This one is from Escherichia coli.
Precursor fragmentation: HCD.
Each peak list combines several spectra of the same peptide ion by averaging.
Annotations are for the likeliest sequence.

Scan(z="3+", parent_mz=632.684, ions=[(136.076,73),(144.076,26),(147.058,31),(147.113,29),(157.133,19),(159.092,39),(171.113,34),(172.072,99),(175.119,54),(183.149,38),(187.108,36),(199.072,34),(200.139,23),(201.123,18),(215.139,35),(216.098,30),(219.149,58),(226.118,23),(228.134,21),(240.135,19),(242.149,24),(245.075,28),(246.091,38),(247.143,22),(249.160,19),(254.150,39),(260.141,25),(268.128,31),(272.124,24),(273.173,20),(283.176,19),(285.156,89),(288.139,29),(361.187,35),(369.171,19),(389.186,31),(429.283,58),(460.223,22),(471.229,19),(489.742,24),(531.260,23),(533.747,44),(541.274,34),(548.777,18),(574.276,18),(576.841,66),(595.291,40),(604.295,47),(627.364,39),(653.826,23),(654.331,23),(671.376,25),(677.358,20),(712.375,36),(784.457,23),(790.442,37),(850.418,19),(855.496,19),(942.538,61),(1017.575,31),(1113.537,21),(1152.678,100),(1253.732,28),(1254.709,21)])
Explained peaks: 147.11 (y(1)); 429.28 (y(4)); 671.38 (y(6)); 784.46 (y(7)); 855.50 (y(8)); 942.54 (y(9)); 1152.68 (y(11)); 576.84 (y(11)++); 1253.73 (y(12)); 627.36 (y(12)++); 172.07 (b(2)); 285.16 (b(3)); 268.13 (b(3)-NH3); 144.08 (a(2)); 242.15 (internal GLA); 283.18 (internal PGK); 389.19 (internal C[Propionamide]IT); 460.22 (internal AC[Propionamide]IT)
Best match: NGLAC[Propionamide]ITPISALNQPGKK
Certainty: high
Lower-ranked matches: none found
Modified residues: propionamide on C5; Molecular formula: C82H142N24O25S; Calculated mass: 1895.0299 Da; Intensity explained: 36%